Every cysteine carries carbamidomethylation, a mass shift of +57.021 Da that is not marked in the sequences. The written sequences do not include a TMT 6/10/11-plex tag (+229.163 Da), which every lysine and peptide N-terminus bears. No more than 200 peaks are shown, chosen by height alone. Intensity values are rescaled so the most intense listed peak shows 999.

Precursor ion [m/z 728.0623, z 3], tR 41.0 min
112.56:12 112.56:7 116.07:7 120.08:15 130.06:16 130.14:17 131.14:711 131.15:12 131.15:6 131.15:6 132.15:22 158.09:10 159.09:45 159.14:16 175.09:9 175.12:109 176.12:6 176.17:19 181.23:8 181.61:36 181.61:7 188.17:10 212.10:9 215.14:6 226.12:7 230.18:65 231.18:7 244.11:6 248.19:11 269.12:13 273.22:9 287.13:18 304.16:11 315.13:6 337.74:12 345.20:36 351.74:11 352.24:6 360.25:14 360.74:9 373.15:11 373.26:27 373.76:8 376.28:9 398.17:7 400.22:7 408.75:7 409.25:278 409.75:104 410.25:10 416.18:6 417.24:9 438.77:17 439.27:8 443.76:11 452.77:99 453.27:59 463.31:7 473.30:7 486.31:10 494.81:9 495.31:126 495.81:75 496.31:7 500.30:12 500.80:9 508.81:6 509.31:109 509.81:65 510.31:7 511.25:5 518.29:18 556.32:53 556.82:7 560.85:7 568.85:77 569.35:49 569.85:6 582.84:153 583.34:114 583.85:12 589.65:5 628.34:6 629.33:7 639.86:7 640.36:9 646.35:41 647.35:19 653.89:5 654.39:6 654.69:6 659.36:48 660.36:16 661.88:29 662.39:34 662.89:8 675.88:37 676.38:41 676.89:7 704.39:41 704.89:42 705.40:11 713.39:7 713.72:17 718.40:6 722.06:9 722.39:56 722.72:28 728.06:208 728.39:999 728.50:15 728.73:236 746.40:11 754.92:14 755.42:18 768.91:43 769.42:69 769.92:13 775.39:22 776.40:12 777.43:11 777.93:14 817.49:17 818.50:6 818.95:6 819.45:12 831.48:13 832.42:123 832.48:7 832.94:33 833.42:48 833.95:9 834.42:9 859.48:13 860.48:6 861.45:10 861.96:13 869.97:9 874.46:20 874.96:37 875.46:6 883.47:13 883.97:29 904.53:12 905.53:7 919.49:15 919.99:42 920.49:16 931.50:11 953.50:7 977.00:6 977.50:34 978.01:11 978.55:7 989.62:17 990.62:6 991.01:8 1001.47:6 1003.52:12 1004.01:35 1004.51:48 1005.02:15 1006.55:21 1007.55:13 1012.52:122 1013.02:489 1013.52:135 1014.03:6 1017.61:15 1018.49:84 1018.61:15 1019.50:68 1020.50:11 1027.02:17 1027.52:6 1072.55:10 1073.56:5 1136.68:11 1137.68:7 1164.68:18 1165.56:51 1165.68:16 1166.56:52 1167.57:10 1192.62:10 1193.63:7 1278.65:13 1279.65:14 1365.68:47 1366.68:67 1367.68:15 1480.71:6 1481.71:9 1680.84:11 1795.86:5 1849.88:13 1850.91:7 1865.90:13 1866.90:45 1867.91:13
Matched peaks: 120.08 [F immonium], 130.14 [reporter], 131.14 [reporter], 131.15 [reporter], 131.15 [reporter], 158.09 [y(1)-NH3+], 159.09 [W immonium], 175.12 [y(1)+], 176.12 [y(1)+ 13C], 215.14 [internal-TI], 244.11 [internal-WG], 287.13 [y(2)-NH3+], 304.16 [y(2)+], 315.13 [internal-GEQ], 345.20 [b(1)+], 351.74 [b(2)++], 352.24 [b(2)++ 13C], 373.15 [internal-WGE], 400.22 [y(3)-NH3+], 409.25 [b(3)++], 409.75 [b(3)++ 13C], 410.25 [b(3)++ 13C2], 417.24 [y(3)+], 443.76 [b(4)-H2O++], 452.77 [b(4)++], 453.27 [b(4)++ 13C], 473.30 [internal-KD], 500.30 [b(5)-H2O++], 500.80 [b(5)-H2O++ 13C], 509.31 [b(5)++], 509.81 [b(5)++ 13C], 510.31 [b(5)++ 13C2], 518.29 [y(4)+], 582.84 [b(6)++], 583.34 [b(6)++ 13C], 583.85 [b(6)++ 13C2], 628.34 [y(5)-H2O+], 629.33 [y(5)-NH3+], 646.35 [y(5)+], 647.35 [y(5)+ 13C], 675.88 [b(7)++], 676.38 [b(7)++ 13C], 676.89 [b(7)++ 13C2], 704.39 [b(8)++], 704.89 [b(8)++ 13C], 705.40 [b(8)++ 13C2], 722.06 [precursor-H2O+++], 722.39 [precursor-NH3+++], 722.72 [precursor-NH3+++ 13C], 728.06 [precursor+++], 768.91 [b(9)++], 769.42 [b(9)++ 13C], 769.92 [b(9)++ 13C2], 775.39 [y(6)+], 776.40 [y(6)+ 13C], 817.49 [b(3)+], 818.50 [b(3)+ 13C], 832.42 [y(7)+], 832.94 [b(10)++], 833.42 [y(7)+ 13C], 834.42 [y(7)+ 13C2], 874.46 [b(11)-H2O++], 874.96 [b(11)-NH3++], 875.46 [b(11)-NH3++ 13C], 883.47 [b(11)++], 904.53 [b(4)+], 905.53 [b(4)+ 13C], 919.49 [y(13)++], 931.50 [b(12)-NH3++], 989.62 [a(5)+], 990.62 [a(5)+ 13C], 1001.47 [y(8)-NH3+], 1004.51 [b(13)++], 1017.61 [b(5)+], 1018.49 [y(8)+], 1018.61 [b(5)+ 13C], 1019.50 [y(8)+ 13C], 1020.50 [y(8)+ 13C2], 1136.68 [a(6)+], 1137.68 [a(6)+ 13C], 1164.68 [b(6)+], 1165.56 [y(9)+], 1165.68 [b(6)+ 13C], 1166.56 [y(9)+ 13C], 1167.57 [y(9)+ 13C2], 1278.65 [y(10)+], 1279.65 [y(10)+ 13C], 1365.68 [y(11)+], 1366.68 [y(11)+ 13C], 1367.68 [y(11)+ 13C2], 1480.71 [y(12)+], 1481.71 [y(12)+ 13C]
Sequence: DKDSLFWGEQTIER
Confidence in the match: 99%
Modified residues: only the fixed ones; Formula: C92[13C]8H154N22[15N]2O30; Monoisotopic mass: 2181.1472 Da; Matched intensity: 51%; Bonds covered: 13 of 13; From protein: Uncharacterized protein YccJ (yccJ, P0AB16); Location: 59-72; Species: Escherichia coli; Observed mass: 2181.165 Da; Residues whose order the peaks leave open: none

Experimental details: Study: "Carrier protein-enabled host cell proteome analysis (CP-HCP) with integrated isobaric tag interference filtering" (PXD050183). Taxonomy: Escherichia coli. Experimental condition: strain: DH5-alpha; material: cell lysate digest; medium: LB broth. Proteins were proteolysed with trypsin. Setup: Orbitrap Fusion, HCD.